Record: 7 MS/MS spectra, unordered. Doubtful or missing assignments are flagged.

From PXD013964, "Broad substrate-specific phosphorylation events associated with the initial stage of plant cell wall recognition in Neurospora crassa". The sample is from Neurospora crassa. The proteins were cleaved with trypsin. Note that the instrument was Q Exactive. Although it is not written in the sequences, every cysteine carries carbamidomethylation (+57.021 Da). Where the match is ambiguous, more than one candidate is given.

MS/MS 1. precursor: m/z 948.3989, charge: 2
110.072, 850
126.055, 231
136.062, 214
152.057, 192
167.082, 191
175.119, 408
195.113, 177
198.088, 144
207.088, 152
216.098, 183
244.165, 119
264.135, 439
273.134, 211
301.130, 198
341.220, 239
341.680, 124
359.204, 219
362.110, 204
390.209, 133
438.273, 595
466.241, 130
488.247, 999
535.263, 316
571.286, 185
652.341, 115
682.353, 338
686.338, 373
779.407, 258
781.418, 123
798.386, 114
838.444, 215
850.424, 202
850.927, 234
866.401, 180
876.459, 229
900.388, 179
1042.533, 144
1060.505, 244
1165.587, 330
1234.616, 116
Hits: {"NTLHS[+79.9663]PTEGPLT[+79.9663]PSER": "almost certain, 98%"}
PTMs: phosphorylation on S5 and phosphorylation on T12 | Precursor mass error: -1.6 ppm | Precursor neutral mass: 1894.783 Da | Order not fixed by the main ion series: N1-T2, L3-H4, S5-T12, P13-E15
Annotated peaks:
m/z 110.072: Imm-H
m/z 175.119: y1
m/z 198.088: b2-H2O
m/z 216.098: b2
m/z 466.241: b4
m/z 488.247: y4
m/z 535.263: b5-H3PO4
m/z 571.286: y5-H3PO4
m/z 781.418: y7-H3PO4
m/z 838.444: y8-H3PO4
m/z 1165.587: y11-H3PO4

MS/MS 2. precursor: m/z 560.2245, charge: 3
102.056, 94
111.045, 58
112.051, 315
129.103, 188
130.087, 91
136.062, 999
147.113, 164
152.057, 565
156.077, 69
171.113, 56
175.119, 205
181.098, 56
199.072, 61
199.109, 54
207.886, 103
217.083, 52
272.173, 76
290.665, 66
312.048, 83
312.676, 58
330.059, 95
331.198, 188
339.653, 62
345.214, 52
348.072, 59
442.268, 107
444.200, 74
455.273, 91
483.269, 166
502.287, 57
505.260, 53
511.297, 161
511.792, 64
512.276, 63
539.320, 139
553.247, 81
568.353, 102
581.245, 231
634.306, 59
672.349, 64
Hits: {"RSSMSEAS[+79.9663]EESSPSK": "less likely, 35%", "RSS[+79.9663]MSEASEESSPSK": "less likely, 25%", "RS[+79.9663]SMSEASEESSPSK": "less likely, 20%", "RSSMS[+79.9663]EASEESSPSK": "less likely, 10%"}
Precursor neutral mass: 1677.652 Da
Annotated peaks (best match):
m/z 102.056: Imm-E
m/z 129.103: y1-H2O
m/z 130.087: y1-NH3
m/z 147.113: y1
m/z 331.198: y3
m/z 444.200: b4-H2O
m/z 505.260: y5
m/z 634.306: y6

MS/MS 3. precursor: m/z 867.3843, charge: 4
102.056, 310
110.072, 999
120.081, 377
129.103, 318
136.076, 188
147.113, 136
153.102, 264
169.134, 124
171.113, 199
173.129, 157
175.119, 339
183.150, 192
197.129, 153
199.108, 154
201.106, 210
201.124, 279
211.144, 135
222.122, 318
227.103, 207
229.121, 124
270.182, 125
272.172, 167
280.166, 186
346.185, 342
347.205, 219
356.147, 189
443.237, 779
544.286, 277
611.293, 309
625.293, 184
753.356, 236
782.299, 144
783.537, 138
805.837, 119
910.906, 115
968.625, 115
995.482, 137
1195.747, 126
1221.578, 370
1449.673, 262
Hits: {"LPS[+79.9663]EGGSGHDAHQLEEGHVPMPEEIQYDTAR": "about even, 50%", "LPSEGGS[+79.9663]GHDAHQLEEGHVPMPEEIQYDTAR": "about even, 40%"}
Precursor neutral mass: 3465.508 Da
Annotated peaks (best match):
m/z 102.056: Imm-E
m/z 110.072: Imm-H
m/z 136.076: Imm-Y
m/z 175.119: y1
m/z 183.150: a2
m/z 211.144: b2
m/z 280.166: b3-H3PO4
m/z 347.205: y3
m/z 356.147: int PEE
m/z 611.293: y10^2+
m/z 625.293: y5
m/z 753.356: y6
m/z 910.906: b18-H3PO4^2+
m/z 995.482: y8
m/z 1221.578: y10
m/z 1449.673: y12

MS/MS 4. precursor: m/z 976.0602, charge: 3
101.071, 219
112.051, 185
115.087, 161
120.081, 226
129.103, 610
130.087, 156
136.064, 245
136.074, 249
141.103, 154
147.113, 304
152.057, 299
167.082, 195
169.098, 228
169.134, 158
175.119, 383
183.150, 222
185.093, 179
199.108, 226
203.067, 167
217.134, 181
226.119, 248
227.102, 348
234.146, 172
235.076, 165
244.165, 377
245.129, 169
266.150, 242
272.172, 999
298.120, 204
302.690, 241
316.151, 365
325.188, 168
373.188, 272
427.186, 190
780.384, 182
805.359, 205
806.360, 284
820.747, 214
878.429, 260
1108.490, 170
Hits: {"M[+15.9949]SPLNTDSSPFQSSPMS[+79.9663]PVDNATS[+79.9663]PR": "less likely, 30%", "M[+15.9949]SPLNTDSSPFQSS[+79.9663]PMSPVDNATS[+79.9663]PR": "less likely, 5%"}
Precursor neutral mass: 2925.159 Da
Annotated peaks (best match):
m/z 101.071: Imm-Q
m/z 120.081: Imm-F
m/z 175.119: y1
m/z 235.076: b2
m/z 272.172: y2

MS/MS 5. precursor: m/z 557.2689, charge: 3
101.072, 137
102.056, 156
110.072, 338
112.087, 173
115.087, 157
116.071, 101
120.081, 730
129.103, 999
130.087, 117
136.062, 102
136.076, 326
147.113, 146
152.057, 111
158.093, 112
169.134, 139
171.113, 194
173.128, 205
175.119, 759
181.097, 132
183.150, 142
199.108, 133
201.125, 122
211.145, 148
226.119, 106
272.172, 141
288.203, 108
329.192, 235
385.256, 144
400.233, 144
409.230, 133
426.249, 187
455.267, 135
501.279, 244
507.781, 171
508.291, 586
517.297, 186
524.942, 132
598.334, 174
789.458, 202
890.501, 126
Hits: {"KSDKFEAVS[+79.9663]PTAPGR": "highly likely, 85%", "KS[+79.9663]DKFEAVSPTAPGR": "less likely, 5%"}
PTMs: phosphorylation on S9 | Precursor mass error: -1.4 ppm | Precursor neutral mass: 1668.785 Da | Order not fixed by the main ion series: K1-S9, P13-G14
Annotated peaks (best match):
m/z 102.056: Imm-E
m/z 112.087: Imm-R-NH3
m/z 120.081: Imm-F
m/z 158.093: y1-NH3
m/z 175.119: y1
m/z 199.108: b2-NH3
m/z 226.119: int APG
m/z 329.192: y3
m/z 400.233: y4
m/z 501.279: y5
m/z 598.334: y6

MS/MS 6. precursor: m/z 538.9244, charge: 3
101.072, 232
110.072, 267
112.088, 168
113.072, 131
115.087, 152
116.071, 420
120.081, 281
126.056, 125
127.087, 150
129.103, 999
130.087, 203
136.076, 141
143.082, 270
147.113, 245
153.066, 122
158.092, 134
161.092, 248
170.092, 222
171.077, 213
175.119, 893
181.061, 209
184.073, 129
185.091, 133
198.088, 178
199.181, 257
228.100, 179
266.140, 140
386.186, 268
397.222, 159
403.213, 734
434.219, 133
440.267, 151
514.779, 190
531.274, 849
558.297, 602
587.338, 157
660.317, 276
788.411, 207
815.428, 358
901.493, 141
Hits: {"S[+79.9663]TSSASLLKEPAGMR": "about even, 40%", "ST[+79.9663]SSASLLKEPAGMR": "less likely, 30%", "STSS[+79.9663]ASLLKEPAGMR": "less likely, 15%", "STS[+79.9663]SASLLKEPAGMR": "less likely, 10%"}
Precursor neutral mass: 1613.751 Da
Annotated peaks (best match):
m/z 112.088: Imm-R-NH3
m/z 158.092: y1-NH3
m/z 171.077: b2-H3PO4
m/z 175.119: y1
m/z 266.140: y5^2+
m/z 434.219: y4
m/z 531.274: y5
m/z 660.317: y6
m/z 788.411: y7
m/z 901.493: y8

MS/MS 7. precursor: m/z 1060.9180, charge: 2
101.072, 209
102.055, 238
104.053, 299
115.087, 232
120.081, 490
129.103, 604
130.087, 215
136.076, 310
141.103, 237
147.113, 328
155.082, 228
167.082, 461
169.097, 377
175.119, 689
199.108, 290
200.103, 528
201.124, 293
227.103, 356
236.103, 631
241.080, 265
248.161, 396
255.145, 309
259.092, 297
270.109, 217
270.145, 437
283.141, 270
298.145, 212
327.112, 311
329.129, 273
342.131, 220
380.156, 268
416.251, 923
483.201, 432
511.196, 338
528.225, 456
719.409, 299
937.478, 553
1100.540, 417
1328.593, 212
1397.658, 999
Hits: {"AGAMT[+79.9663]NPS[+79.9663]MYSMSSSALVR": "highly likely, 90%"}
PTMs: phosphorylation on T5 and phosphorylation on S8 | Precursor mass error: +1.7 ppm | Precursor neutral mass: 2119.821 Da | Order not fixed by the main ion series: A1-A3, M4-M9, S11-M12, S13-V18
Annotated peaks:
m/z 101.072: a2
m/z 104.053: Imm-M
m/z 136.076: Imm-Y
m/z 175.119: y1
m/z 200.103: b3
m/z 528.225: b6-H3PO4
m/z 719.409: y7
m/z 937.478: y9
m/z 1100.540: y10
m/z 1397.658: y13-H3PO4